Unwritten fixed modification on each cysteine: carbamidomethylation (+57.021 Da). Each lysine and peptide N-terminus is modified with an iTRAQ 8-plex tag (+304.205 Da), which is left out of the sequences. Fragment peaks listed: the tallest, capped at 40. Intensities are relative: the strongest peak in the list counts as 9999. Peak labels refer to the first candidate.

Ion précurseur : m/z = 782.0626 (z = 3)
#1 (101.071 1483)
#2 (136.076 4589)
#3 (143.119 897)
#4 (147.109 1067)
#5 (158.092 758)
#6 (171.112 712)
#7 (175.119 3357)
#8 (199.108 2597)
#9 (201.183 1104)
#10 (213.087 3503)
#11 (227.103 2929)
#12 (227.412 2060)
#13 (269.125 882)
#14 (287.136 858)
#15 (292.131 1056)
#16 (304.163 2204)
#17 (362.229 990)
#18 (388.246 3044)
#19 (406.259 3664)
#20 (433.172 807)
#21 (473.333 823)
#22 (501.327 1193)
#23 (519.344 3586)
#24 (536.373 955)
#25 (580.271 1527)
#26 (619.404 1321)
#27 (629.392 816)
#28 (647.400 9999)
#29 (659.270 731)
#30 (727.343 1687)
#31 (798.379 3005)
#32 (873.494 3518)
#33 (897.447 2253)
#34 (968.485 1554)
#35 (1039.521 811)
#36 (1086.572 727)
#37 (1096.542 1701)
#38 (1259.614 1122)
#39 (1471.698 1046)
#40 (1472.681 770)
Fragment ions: y1 175.119, y2 304.163, y4 580.271, y5 727.343, y6 798.379, y7 897.447, y8 968.485, y9 1039.521, y10 1096.542, y11 1259.614, y13 1471.698, b1 406.259, b2 519.344, b3 647.400, b5 873.494, y1-NH3 158.092, y2-NH3 287.136, b2-H2O 501.327, b3-H2O 629.392, a3 619.404, internal AV-CO 143.119, internal AV 171.112, internal PE-CO 199.108, internal PD 213.087, internal PE 227.103, internal YGA 292.131, internal PDYG 433.172, internal PEPDYG 659.270, Q immonium 101.071, Y immonium 136.076
Leading candidate: TLQPEPDYGAAVAFFEER
Posterior probability: 0.99
Other contenders: none
Modifications: only the fixed ones
Elemental formula: C100[13C]7H158N25[15N]O33
Calculated mass: 2343.1690 Da
Explained intensity: 84%
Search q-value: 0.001
Measured neutral mass: 2343.166 Da
Residues whose order the peaks leave open: P4-E5, P6-D7, F15-E16

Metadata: This one is from Capra hircus. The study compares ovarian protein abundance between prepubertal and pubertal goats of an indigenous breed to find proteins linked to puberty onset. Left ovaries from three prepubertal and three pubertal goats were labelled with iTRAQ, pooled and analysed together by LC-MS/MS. Sample conditions: strain: Anhui white goat; material: ovary; itraq mix: prepubertal and pubertal ovaries. Digest: trypsin. MS used: Q Exactive HF.